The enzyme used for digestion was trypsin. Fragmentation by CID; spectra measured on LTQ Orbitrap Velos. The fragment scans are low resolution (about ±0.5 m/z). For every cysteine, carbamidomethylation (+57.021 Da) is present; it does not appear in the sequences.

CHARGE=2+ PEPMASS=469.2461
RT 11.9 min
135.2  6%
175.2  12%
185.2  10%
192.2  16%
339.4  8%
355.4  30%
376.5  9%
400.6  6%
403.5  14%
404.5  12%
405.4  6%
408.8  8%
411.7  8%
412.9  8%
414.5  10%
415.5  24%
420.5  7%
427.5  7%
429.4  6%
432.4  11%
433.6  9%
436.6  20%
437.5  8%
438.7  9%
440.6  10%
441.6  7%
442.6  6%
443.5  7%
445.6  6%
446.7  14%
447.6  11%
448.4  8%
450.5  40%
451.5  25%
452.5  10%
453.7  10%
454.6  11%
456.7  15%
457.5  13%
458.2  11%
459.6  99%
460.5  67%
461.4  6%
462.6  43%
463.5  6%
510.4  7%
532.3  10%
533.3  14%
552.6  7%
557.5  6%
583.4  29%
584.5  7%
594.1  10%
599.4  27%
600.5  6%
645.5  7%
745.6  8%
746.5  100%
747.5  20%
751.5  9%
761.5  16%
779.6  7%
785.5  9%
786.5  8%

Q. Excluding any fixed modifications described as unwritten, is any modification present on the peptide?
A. Yes, it is modified: a heavy SILAC label on K2 and a heavy SILAC label on K8.

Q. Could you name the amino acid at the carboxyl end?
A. Lysine, K.

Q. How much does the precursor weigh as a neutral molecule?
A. 936.478 Da, the result of (m/z minus 1.00728) times 2.

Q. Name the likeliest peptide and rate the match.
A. GK[Label:13C(6)]FEDMAK[Label:13C(6)], probability 95%

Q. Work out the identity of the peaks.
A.
y3: 355.4
y5: 599.4
y6: 746.5
b2: 192.2
b3: 339.4
b5: 583.4
b7: 785.5
y1-18: 135.2
b2-17: 175.2
b5+i: 584.5
y5+i: 600.5
y6+i: 747.5